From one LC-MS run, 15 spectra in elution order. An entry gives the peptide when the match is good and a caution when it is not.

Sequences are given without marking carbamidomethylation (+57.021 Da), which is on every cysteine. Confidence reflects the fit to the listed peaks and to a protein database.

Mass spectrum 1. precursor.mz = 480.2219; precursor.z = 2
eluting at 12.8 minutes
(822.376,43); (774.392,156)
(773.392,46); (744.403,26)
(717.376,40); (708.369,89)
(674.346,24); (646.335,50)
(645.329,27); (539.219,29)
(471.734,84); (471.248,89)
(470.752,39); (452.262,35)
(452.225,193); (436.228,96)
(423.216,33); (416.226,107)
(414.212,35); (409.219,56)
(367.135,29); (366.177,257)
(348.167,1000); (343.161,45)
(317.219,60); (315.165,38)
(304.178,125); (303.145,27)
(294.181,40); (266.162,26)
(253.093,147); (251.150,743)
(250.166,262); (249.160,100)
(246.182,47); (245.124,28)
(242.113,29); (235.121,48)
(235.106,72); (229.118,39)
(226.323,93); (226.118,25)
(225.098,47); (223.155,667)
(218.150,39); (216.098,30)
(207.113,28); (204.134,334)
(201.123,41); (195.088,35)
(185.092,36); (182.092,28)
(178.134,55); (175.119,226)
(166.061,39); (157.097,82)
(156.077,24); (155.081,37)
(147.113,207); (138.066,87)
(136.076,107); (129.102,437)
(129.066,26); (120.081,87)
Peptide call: HGGFEQER
How sure: 0.60
Could also be: HSAAQM(ox)NGK (0.05)
Fragment assignments for the first candidate: [(175.119, "y(1)"), (120.081, "F immonium"), (822.376, "y(7)"), (195.088, "b(2)"), (414.212, "y(3)-H2O")]
Further peaks fit a co-eluting peptide: SPGATQSGPR/2 at m/z 479.24, with b(2) 185.092, b(3) 242.113, y(4) 416.226, y(6) 645.329, y(8) 773.392

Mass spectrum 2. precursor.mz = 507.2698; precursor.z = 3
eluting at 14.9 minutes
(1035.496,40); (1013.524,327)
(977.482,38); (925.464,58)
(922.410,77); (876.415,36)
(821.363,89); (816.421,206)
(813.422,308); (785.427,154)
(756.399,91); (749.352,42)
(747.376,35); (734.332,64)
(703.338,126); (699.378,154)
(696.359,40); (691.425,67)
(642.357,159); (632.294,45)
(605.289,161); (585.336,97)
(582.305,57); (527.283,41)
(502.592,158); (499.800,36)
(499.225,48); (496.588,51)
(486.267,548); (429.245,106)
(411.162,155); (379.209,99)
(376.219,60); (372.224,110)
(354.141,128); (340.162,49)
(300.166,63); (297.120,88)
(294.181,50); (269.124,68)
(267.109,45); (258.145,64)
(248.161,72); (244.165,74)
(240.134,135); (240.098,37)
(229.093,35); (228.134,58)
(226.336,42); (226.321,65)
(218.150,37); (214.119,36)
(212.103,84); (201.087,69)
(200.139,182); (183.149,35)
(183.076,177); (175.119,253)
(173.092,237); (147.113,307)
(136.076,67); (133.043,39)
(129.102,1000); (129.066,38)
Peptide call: KVEKITSEGGDGATK
How sure: 0.90
Matched intensity: 26%; Bonds covered: 10 of 14; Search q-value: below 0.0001
Fragment assignments: [(129.102, "y(1)-H2O"), (147.113, "y(1)"), (605.289, "y(7)"), (821.363, "y(9)"), (922.410, "y(10)"), (248.161, "y(2)"), (734.332, "y(8)"), (376.219, "y(4)"), (582.305, "y(12)^2"), (1035.496, "y(11)"), (696.359, "y(14)^2")]
Further peaks fit a co-eluting peptide: EAGGGGVGGPGAK/2 at m/z 507.25, with b(2) 201.087, y(2) 218.150, y(4) 372.224, y(5) 429.245, y(6) 486.267, y(7) 585.336, y(8) 642.357, y(9) 699.378, y(10) 756.399, y(11) 813.422

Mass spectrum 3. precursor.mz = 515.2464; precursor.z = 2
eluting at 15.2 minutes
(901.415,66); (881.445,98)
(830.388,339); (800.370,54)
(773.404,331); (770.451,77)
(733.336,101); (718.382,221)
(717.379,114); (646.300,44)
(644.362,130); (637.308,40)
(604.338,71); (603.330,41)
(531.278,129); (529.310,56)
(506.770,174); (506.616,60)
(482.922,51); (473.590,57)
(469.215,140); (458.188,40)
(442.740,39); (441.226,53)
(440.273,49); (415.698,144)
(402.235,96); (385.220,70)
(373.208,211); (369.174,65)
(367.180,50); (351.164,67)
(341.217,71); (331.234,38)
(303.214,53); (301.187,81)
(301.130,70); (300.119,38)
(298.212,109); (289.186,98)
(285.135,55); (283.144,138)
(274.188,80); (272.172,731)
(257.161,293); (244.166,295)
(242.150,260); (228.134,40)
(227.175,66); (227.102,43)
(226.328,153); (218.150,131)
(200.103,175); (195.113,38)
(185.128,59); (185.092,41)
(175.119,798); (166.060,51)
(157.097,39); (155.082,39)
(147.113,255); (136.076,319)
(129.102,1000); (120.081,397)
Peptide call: AQPSDSAPEK
How sure: 0.90
Matched intensity: 26%; Bonds covered: 6 of 9; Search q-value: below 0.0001
Fragment assignments: [(129.102, "y(1)-H2O"), (830.388, "y(8)"), (147.113, "y(1)"), (373.208, "y(3)"), (200.103, "b(2)"), (415.698, "y(8)^2"), (531.278, "y(5)"), (733.336, "y(7)"), (646.300, "y(6)")]
Further peaks fit a co-eluting peptide: EKELETGPK/2 at m/z 515.77, with y(2) 244.166, y(3) 301.187, y(4) 402.235, y(6) 644.362, y(7) 773.404

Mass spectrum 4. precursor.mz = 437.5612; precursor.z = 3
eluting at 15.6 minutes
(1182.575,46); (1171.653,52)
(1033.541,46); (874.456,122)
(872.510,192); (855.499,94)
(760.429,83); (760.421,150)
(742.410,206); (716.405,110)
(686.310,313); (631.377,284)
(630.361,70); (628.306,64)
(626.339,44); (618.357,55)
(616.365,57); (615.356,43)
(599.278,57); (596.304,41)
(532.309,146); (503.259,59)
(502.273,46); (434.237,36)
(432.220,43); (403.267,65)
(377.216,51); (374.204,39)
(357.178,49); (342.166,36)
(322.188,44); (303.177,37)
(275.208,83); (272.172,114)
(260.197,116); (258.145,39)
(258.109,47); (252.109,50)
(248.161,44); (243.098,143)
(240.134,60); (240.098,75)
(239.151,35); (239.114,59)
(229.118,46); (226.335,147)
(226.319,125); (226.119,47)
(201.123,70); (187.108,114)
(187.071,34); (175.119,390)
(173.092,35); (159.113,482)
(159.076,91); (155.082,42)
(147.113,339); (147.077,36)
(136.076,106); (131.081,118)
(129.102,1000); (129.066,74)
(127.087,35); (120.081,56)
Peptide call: KDAENHEVQLK
How sure: 0.90
Matched intensity: 24%; Bonds covered: 6 of 10; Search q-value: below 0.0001
Fragment assignments: [(129.102, "y(1)-H2O"), (147.113, "y(1)"), (260.197, "y(2)"), (616.365, "y(5)"), (377.216, "y(6)^2"), (226.119, "b(2)-H2O"), (1182.575, "y(10)"), (434.237, "y(7)^2")]

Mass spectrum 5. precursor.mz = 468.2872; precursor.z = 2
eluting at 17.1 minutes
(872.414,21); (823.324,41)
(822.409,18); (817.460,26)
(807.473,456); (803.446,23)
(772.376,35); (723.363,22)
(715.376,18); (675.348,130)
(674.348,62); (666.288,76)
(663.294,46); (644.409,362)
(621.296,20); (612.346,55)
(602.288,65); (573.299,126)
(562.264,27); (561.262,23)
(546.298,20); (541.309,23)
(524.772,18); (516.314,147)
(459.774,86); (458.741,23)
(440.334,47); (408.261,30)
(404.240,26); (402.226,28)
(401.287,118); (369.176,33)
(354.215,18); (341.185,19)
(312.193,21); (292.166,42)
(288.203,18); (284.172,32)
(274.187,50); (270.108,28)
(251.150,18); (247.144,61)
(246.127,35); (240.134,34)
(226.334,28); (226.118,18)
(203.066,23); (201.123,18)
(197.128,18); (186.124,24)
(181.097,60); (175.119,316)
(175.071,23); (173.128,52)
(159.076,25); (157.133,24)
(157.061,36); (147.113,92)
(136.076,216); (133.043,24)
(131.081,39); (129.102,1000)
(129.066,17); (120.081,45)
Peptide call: KYKDIIR
How sure: 0.99
Matched intensity: 38%; Bonds covered: 6 of 6; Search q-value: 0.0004
Fragment assignments: [(807.473, "y(6)"), (644.409, "y(5)"), (175.119, "y(1)"), (136.076, "Y immonium"), (516.314, "y(4)"), (401.287, "y(3)"), (459.774, "parent-NH3^2"), (292.166, "b(2)"), (404.240, "y(6)^2"), (288.203, "y(2)")]

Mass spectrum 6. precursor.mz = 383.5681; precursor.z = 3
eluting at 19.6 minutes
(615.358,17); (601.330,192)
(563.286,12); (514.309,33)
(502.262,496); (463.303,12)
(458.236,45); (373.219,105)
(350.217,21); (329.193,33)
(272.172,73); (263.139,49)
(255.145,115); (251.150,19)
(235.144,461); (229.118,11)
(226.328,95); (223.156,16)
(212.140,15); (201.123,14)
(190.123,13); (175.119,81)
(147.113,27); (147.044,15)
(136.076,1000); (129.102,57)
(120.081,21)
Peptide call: HIVIATGGRPK
How sure: 0.90
Matched intensity: 7%; Bonds covered: 6 of 10; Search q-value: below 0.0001
Fragment assignments: [(129.102, "y(1)-H2O"), (514.309, "y(5)"), (147.113, "y(1)"), (350.217, "b(3)"), (251.150, "b(2)"), (615.358, "y(6)"), (223.156, "a(2)"), (463.303, "b(4)")]

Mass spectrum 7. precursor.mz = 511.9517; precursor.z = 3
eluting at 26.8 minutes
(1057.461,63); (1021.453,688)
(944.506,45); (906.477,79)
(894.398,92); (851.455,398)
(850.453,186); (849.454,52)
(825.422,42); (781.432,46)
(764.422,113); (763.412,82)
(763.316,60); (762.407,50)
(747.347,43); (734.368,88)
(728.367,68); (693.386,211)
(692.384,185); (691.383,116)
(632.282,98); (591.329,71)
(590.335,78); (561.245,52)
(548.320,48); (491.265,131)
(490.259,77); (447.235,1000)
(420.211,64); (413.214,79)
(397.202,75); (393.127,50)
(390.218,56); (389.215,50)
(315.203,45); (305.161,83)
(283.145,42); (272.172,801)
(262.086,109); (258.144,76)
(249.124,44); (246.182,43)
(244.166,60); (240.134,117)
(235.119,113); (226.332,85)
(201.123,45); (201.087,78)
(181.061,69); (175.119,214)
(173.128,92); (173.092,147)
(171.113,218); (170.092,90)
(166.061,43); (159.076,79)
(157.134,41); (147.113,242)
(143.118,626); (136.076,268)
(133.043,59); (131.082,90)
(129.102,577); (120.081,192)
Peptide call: KGAVPHSSPNLAEVK
How sure: 0.60
Fragment assignments: [(129.102, "y(1)-H2O"), (147.113, "y(1)"), (120.081, "b(3)-H2O^2"), (240.134, "b(3)-NH3"), (590.335, "b(6)"), (944.506, "y(9)"), (246.182, "y(2)")]

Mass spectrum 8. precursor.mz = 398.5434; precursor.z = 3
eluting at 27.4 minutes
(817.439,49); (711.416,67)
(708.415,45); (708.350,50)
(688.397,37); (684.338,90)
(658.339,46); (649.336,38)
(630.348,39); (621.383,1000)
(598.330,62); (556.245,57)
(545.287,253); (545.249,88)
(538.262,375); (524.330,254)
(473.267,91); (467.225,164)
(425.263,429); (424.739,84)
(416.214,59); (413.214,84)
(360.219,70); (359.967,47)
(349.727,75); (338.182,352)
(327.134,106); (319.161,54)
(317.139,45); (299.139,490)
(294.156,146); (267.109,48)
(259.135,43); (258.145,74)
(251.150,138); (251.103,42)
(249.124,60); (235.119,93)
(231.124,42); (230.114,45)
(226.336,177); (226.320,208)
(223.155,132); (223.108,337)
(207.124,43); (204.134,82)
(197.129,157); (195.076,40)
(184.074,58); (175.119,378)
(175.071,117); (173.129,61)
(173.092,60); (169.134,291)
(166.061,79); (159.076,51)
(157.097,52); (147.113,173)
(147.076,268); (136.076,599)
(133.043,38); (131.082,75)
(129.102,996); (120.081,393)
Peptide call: TQFEQLKDGK
How sure: 0.90
Matched intensity: 18%; Bonds covered: 6 of 9; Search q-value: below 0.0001
Fragment assignments: [(129.102, "y(1)-H2O"), (120.081, "F immonium"), (147.113, "y(1)"), (204.134, "y(2)"), (319.161, "y(3)"), (817.439, "y(7)"), (230.114, "b(2)"), (688.397, "y(6)")]

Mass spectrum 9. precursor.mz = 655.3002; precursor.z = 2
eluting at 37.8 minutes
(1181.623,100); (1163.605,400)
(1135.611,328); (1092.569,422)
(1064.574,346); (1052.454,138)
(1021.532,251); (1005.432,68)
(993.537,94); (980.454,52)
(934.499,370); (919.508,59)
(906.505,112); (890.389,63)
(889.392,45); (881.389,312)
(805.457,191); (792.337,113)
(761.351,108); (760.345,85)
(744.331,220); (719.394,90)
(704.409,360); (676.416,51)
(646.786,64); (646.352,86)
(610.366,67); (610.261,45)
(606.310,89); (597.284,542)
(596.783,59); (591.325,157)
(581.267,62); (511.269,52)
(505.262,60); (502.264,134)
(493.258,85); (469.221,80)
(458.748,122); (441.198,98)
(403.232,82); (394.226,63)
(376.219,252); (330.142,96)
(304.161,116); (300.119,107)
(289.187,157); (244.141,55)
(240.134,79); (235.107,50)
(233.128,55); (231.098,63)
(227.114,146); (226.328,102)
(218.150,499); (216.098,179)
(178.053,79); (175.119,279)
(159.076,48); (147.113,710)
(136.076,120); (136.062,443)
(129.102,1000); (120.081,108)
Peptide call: no confident match
Some peaks fit a peptide that may have been co-isolated: SRFTVLTESAAK/2 at m/z 655.36, with y(1) 147.113, y(2) 218.150, b(2) 244.141, y(3) 289.187, y(4) 376.219, y(5) 505.262, b(5) 591.325, y(6) 606.310, b(6) 704.409, y(7) 719.394, b(7) 805.457, y(9) 919.508, b(8) 934.499, b(9) 1021.532, b(10) 1092.569, b(11) 1163.605

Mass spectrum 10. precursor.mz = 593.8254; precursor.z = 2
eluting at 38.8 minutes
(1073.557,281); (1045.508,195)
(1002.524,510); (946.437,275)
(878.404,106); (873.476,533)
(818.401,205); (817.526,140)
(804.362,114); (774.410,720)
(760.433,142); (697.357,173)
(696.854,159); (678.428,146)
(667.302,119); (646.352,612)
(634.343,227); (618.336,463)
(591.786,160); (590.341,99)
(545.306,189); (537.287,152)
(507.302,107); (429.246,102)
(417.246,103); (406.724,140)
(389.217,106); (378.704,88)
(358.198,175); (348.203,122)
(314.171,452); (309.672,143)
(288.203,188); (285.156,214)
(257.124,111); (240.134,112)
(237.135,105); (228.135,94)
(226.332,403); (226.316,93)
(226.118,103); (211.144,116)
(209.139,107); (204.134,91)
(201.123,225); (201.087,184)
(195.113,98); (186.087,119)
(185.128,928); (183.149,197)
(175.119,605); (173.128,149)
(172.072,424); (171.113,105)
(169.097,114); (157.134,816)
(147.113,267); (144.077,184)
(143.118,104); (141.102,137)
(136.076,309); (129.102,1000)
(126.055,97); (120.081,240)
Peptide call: LAEVQTQELR
How sure: 0.99
Matched intensity: 42%; Bonds covered: 9 of 9; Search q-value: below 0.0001
Fragment assignments: [(185.128, "b(2)"), (157.134, "a(2)"), (774.410, "y(6)"), (646.352, "y(5)"), (175.119, "y(1)"), (873.476, "y(7)"), (1002.524, "y(8)"), (314.171, "b(3)"), (1073.557, "y(9)"), (545.306, "y(4)"), (288.203, "y(2)"), (201.087, "internal-AE"), (537.287, "y(9)^2"), (417.246, "y(3)"), (228.135, "internal-VQ"), (378.704, "y(6)-H2O^2")]

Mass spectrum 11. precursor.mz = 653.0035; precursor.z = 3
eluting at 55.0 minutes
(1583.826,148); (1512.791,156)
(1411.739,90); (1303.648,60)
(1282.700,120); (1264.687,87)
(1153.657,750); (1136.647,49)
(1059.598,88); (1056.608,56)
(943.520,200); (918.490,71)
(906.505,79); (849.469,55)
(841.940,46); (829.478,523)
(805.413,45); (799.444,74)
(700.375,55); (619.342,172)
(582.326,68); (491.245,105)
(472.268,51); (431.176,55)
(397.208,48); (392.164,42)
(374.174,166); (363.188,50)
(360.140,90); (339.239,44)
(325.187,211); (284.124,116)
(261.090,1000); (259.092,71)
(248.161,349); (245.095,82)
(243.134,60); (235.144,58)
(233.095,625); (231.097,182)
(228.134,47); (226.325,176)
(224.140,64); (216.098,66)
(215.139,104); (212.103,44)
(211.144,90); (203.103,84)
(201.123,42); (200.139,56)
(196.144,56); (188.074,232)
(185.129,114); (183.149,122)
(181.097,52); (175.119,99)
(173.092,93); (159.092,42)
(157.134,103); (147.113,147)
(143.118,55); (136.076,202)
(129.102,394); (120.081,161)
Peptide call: MEIATEEPLNPIKQDTK
How sure: 0.99
Matched intensity: 75%; Bonds covered: 14 of 16; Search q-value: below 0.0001
Fragment assignments: [(261.090, "b(2)"), (1153.657, "y(10)"), (233.095, "a(2)"), (829.478, "y(7)"), (129.102, "y(1)-H2O"), (248.161, "y(2)"), (325.187, "internal-PLN"), (943.520, "y(8)"), (231.097, "internal-TE"), (619.342, "y(5)"), (374.174, "b(3)"), (1512.791, "y(13)"), (1583.826, "y(14)"), (147.113, "y(1)"), (183.149, "internal-PL-CO"), (1282.700, "y(11)"), (185.129, "internal-IA"), (491.245, "y(4)"), (215.139, "internal-EI-CO"), (157.134, "internal-IA-CO"), (173.092, "y(3)-H2O^2"), (360.140, "internal-TEE"), (211.144, "internal-PL"), (1411.739, "y(12)"), (1264.687, "y(11)-H2O"), (203.103, "internal-TE-CO"), (259.092, "internal-EE"), (582.326, "internal-PIKQD"), (243.134, "internal-EI"), (200.139, "internal-LN-CO"), (1056.608, "y(9)"), (431.176, "internal-ATEE"), (472.268, "y(8)^2"), (363.188, "y(3)"), (228.134, "internal-LN"), (339.239, "internal-PIK"), (212.103, "internal-NP")]

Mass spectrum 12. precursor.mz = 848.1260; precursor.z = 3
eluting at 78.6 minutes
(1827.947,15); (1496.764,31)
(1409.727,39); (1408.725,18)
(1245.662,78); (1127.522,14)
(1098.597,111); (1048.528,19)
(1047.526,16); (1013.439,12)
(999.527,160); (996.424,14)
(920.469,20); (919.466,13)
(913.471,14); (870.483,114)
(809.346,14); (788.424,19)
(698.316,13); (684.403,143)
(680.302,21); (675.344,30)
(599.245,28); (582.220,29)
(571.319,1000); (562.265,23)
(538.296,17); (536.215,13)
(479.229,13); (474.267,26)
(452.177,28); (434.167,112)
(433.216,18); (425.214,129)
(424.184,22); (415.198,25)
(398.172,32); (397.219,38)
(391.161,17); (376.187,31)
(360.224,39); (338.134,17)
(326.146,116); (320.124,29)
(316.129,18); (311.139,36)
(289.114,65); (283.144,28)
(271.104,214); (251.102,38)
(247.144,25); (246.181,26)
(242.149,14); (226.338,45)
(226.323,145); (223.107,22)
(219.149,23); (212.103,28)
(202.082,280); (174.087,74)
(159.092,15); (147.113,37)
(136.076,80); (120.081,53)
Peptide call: INKIENISTLQQLQMLELGSNR
How sure: 0.90
Matched intensity: 3%; Bonds covered: 5 of 21; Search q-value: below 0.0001
Fragment assignments: [(675.344, "y(6)"), (788.424, "y(7)"), (1048.528, "y(9) M+1"), (433.216, "y(4)"), (1047.526, "y(9)"), (919.466, "y(8)")]
Further peaks fit a co-eluting peptide: NSSYFVEWIPNNVK/2 at m/z 848.92, with y(1) 147.113, b(2) 202.082, y(2) 246.181, b(3) 289.114, y(3) 360.224, b(4) 452.177, y(4) 474.267, y(5) 571.319, b(5) 599.245, y(6) 684.403, b(6) 698.316, y(7) 870.483, y(8) 999.527, b(8) 1013.439, y(9) 1098.597, y(10) 1245.662, y(11) 1408.725

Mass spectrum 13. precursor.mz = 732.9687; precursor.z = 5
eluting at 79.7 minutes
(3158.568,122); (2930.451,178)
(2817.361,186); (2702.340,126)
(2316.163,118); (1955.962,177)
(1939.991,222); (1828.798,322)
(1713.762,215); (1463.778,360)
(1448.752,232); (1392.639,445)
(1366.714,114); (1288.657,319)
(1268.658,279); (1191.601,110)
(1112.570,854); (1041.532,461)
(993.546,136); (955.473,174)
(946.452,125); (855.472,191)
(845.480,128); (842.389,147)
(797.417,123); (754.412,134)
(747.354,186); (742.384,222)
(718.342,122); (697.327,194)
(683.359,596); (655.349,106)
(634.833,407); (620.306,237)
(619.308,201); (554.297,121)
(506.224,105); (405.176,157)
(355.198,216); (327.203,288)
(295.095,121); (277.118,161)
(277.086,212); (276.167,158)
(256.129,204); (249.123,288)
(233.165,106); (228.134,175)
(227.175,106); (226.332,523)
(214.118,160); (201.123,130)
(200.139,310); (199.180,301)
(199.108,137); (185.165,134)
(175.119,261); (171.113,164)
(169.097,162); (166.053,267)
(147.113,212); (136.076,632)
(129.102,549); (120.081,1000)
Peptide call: FEQVNLLDSEAVHHLIHDFQPHVIVHCAAER
How sure: 0.90
Matched intensity: 22%; Bonds covered: 11 of 30; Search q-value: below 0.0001
Fragment assignments: [(120.081, "F immonium"), (1288.657, "y(11)"), (249.123, "a(2)"), (327.203, "internal-VNL"), (175.119, "y(1)"), (2817.361, "y(24)"), (2930.451, "y(25)"), (955.473, "y(8)"), (277.118, "b(2)"), (405.176, "b(3)"), (842.389, "y(7)"), (2702.340, "y(23)"), (2316.163, "y(19)"), (1191.601, "y(10)")]

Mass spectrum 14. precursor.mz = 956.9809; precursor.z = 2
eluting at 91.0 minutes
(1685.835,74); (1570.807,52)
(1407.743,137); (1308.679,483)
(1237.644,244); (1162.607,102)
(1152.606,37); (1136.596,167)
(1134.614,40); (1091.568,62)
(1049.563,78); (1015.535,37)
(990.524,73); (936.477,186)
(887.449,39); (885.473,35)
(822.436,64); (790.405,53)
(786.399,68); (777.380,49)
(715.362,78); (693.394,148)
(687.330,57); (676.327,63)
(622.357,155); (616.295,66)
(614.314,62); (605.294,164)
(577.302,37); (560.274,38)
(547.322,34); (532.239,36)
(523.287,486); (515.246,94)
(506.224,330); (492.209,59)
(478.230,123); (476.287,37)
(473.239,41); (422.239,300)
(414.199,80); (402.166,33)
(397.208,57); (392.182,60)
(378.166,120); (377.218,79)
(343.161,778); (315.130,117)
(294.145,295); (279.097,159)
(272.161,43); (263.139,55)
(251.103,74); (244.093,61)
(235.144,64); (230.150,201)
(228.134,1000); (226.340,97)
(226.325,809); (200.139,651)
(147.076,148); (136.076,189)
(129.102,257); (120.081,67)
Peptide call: NLDYVATSINEAVTKFQ
How sure: 0.90
Matched intensity: 76%; Bonds covered: 15 of 16; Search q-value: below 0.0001
Fragment assignments: [(228.134, "b(2)"), (343.161, "b(3)"), (200.139, "a(2)"), (523.287, "y(4)"), (1308.679, "y(12)"), (506.224, "b(4)"), (422.239, "y(3)"), (294.145, "y(2)"), (1237.644, "y(11)"), (230.150, "internal-TK"), (136.076, "Y immonium"), (936.477, "y(8)"), (1136.596, "y(10)"), (605.294, "b(5)"), (279.097, "internal-DY"), (622.357, "y(5)"), (693.394, "y(6)"), (147.076, "y(1)"), (1407.743, "y(13)"), (478.230, "a(4)"), (378.166, "internal-DYV"), (315.130, "internal-NEA"), (414.199, "internal-NEAV"), (377.218, "internal-TKF"), (1049.563, "y(9)"), (1685.835, "y(15)"), (251.103, "internal-DY-CO"), (120.081, "F immonium"), (235.144, "internal-YV-CO"), (822.436, "y(7)"), (676.327, "b(6)"), (244.093, "internal-NE"), (392.182, "internal-LDY"), (263.139, "internal-YV"), (1570.807, "y(14)"), (777.380, "b(7)"), (272.161, "internal-VAT"), (577.302, "a(5)"), (476.287, "internal-VTKF")]

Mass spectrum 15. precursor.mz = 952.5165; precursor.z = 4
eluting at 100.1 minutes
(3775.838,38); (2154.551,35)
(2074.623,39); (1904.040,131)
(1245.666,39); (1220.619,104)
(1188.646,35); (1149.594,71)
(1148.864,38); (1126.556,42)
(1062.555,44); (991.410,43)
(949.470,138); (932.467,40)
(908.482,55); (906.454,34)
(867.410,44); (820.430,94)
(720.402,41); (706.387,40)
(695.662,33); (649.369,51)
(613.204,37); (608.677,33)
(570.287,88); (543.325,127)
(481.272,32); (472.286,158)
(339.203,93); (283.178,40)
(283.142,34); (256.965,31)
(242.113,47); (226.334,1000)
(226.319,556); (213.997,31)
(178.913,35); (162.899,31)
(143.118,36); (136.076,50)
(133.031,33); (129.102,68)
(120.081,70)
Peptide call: TSAPGGVPLQPQELEFTKLPNGLVIASLENYAPLSR
How sure: 0.90
Matched intensity: 31%; Bonds covered: 10 of 35; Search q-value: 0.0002
Fragment assignments: [(472.286, "y(4)"), (949.470, "y(8)"), (543.325, "y(5)"), (1220.619, "y(11)"), (820.430, "y(7)"), (339.203, "internal-PLQ"), (570.287, "b(7)"), (1149.594, "y(10)"), (120.081, "F immonium"), (908.482, "b(10)"), (136.076, "Y immonium"), (242.113, "b(3)-H2O"), (1062.555, "y(9)"), (706.387, "y(6)"), (283.142, "internal-APGG")]

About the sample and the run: Species: Rattus norvegicus. The proteins had been digested by trypsin. Acquisition was done on Orbitrap Exploris 480.